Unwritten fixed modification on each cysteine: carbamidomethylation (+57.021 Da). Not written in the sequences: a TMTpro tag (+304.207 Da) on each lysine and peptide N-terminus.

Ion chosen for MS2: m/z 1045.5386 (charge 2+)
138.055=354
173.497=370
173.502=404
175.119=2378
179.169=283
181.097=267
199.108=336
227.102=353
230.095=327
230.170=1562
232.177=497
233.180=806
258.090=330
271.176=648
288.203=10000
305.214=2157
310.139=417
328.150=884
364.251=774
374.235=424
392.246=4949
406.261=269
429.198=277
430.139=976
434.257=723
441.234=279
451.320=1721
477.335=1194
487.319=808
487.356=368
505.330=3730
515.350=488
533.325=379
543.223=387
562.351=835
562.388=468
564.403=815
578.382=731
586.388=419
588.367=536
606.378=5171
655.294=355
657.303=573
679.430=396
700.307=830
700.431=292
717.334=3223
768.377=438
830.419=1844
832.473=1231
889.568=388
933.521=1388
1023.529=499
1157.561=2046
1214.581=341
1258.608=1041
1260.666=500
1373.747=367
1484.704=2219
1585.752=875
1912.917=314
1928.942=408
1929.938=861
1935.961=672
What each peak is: y1 (175.12), y2 (288.20), y6 (717.33), y7 (830.42), y10 (1157.56), y11 (1258.61), y13 (1484.70), y14 (1585.75), b1 (392.25), b2 (505.33), b3 (606.38), b5 (832.47), b6 (933.52), b9 (1260.67), b10 (1373.75), y2-NH3 (271.18), y6-NH3 (700.31), b2-H2O (487.32), b3-H2O (588.37), a1 (364.25), a2 (477.34), a3 (578.38), TP-H2O internal (181.10), TP internal (199.11), PE internal (227.10), PC-CO internal (230.10), PC internal (258.09), TPE-H2O internal (310.14), TPE internal (328.15), TPET internal (429.20), PCGD internal (430.14), ITPE internal (441.23), PCGDI internal (543.22), PETPTE internal (655.29), intact tag (305.21)
Sequences that fit: {"SITPETPTEIPCGDIR": 0.99}
Modifications: only the fixed ones | Formula: C83[13C]7H149N21[15N]2O31S | Mass error: -2.9 ppm | Neutral mass: 2089.063 Da | Stretches of unproven order: P4-E5, P7-E9, P11-D14

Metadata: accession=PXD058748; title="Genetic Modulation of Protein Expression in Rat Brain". The material is from Rattus norvegicus. Recorded for this sample: material: whole brain. Digested with trypsin. Instrument and fragmentation method: Orbitrap Fusion, HCD.